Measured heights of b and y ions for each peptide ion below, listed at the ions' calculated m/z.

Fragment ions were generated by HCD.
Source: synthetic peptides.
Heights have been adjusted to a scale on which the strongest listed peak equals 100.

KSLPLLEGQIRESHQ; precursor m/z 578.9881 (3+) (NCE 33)
703.873 [100] [y12 2+] | 147.076 [47] [y1] | 598.805 [24] [y10 2+] | 329.218 [23] [b3] | 803.931 [15] [y14 2+] | 216.134 [13] [b2] | 655.347 [13] [y11 2+] | 954.475 [13] [y8] | 1083.518 [13] [y9] | 760.415 [12] [y13 2+]
284.135 [11] [y2] | 794.944 [10] [b14 2+] | 656.311 [9] [y5] | 371.167 [8] [y3] | 477.741 [8] [y8 2+] | 542.263 [8] [y9 2+] | 1196.602 [7] [y10] | 769.395 [5] [y6] | 539.355 [4] [b5] | 726.414 [4] [b13 2+]
426.271 [2] [b4] | 500.210 [2] [y4] | 652.439 [2] [b6] | 682.898 [2] [b12 2+] | 897.454 [2] [y7] | 1309.686 [2] [y11]

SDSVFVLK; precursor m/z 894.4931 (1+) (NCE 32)
536.235 [100] [b5] | 389.167 [87] [b4] | 260.197 [69] [y2] | 506.334 [56] [y4] | 290.098 [48] [b3] | 359.265 [40] [y3] | 635.304 [39] [b6] | 147.113 [23] [y1] | 692.434 [23] [y6] | 203.066 [12] [b2]

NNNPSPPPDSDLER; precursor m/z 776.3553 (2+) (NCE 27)
1025.490 [100] [y9] | 1209.575 [77] [y11] | 513.249 [59] [y9 2+] | 229.093 [48] [b2] | 343.136 [28] [b3] | 928.437 [21] [y8] | 1112.522 [15] [y10] | 605.291 [14] [y11 2+] | 527.221 [10] [b5] | 619.305 [8] [y5]
831.384 [7] [y7] | 662.312 [6] [y12 2+] | 417.246 [4] [y3] | 440.189 [4] [b4] | 464.722 [4] [y8 2+] | 556.765 [4] [y10 2+] | 1323.618 [4] [y12] | 719.334 [3] [y13 2+] | 175.119 [2] [y1] | 624.274 [2] [b6]